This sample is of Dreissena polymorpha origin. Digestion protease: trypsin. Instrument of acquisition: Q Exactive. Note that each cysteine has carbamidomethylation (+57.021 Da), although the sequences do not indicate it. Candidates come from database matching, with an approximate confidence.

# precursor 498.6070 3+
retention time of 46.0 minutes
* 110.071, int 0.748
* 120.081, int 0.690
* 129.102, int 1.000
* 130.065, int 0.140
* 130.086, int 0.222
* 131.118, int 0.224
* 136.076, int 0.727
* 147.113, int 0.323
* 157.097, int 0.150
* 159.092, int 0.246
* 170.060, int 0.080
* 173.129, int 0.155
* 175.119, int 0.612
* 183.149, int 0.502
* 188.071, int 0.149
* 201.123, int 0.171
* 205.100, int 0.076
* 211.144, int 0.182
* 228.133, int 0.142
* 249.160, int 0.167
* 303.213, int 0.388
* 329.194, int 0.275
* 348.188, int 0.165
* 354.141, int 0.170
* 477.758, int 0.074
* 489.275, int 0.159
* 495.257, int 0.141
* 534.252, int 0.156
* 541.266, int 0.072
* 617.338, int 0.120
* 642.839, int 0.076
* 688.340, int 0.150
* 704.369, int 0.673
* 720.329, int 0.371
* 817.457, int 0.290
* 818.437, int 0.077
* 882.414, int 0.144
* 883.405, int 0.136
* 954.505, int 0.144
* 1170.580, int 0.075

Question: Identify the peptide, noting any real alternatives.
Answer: {"IPITDHLSQNLSR": 0.99}

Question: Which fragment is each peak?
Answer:
110.07 Imm-H
175.12 y(1)
183.15 a(2)
211.14 b(2)
354.14 TDH internal
477.76 y(8)^2
489.28 y(4)
617.34 y(5)
704.37 y(6)
817.46 y(7)
954.51 y(8)
1170.58 y(10)

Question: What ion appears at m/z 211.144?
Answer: Peak at m/z 211.144, assigned b(2): the first 2 residues (IP), charge 1+.

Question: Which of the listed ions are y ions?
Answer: y1, y4, y5, y6, y7, y8 and y10.

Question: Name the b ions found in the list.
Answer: b2.